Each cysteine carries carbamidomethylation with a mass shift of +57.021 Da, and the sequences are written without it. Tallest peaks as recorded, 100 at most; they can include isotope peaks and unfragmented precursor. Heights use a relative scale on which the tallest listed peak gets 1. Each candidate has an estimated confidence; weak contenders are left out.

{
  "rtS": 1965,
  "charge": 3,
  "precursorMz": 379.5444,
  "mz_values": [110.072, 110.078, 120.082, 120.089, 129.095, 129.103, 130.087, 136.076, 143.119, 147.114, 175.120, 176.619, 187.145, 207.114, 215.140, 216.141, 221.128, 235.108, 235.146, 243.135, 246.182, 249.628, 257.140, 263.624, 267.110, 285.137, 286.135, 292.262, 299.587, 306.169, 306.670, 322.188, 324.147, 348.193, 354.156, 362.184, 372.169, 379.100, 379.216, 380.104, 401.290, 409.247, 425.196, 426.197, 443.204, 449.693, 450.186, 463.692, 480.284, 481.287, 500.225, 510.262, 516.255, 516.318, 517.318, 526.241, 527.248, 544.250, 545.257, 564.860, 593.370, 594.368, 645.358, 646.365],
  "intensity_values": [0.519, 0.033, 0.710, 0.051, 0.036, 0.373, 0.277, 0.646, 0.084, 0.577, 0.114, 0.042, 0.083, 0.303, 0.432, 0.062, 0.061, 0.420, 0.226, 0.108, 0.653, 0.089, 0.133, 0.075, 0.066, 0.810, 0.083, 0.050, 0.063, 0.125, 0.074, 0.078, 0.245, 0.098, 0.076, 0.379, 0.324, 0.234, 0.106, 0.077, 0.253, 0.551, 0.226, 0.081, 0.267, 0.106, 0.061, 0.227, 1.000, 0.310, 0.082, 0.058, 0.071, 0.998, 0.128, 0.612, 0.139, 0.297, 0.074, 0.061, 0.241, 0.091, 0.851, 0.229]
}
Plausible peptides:
#1 HFSATLAYVK, probability 99%
Modified residues: none | Chemical formula: C54H81N13O14 | Monoisotopic mass: 1135.6026 Da | Mass error: +7.7 ppm | Bond coverage: 8 of 9 | Source protein: Dedicator of cytokinesis protein 5 (DOCK5, Q9H7D0) | Location: 723-732 | Species: Homo sapiens | Observed mass: 1135.611 Da
Labelled peaks:
| m/z | ion |
|---|---|
| 147.114 | y1 +K |
| 246.182 | y2 +V |
| 409.247 | y3 +Y |
| 480.284 | y4 +A |
| 593.370 | y5 +L |
| 285.137 | b2 +HF |
| 372.169 | b3 +S |
| 443.204 | b4 +A |
| 544.250 | b5 +T |
| 129.103 | y1-H2O |
| 130.087 | y1-NH3 |
| 354.156 | b3-H2O |
| 425.196 | b4-H2O |
| 526.241 | b5-H2O |
| 263.624 | b5-H2O²⁺ |
| 257.140 | a2 |
| 187.145 | internal TL-CO |
| 207.114 | internal FS-CO |
| 215.140 | internal TL |
| 235.108 | internal FS |
| 348.193 | internal LAY |
| 110.072 | imm H |
| 120.082 | imm F |
| 136.076 | imm Y |
| 216.141 | internal TL isotope |
| 426.197 | b4-H2O isotope |
| 481.287 | y4 isotope |
| 527.248 | b5-H2O isotope |
| 545.257 | b5 isotope |
| 594.368 | y5 isotope |

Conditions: The sample material stems from Homo sapiens. Protein digestion was performed with trypsin. MS2 fragmentation method: HCD.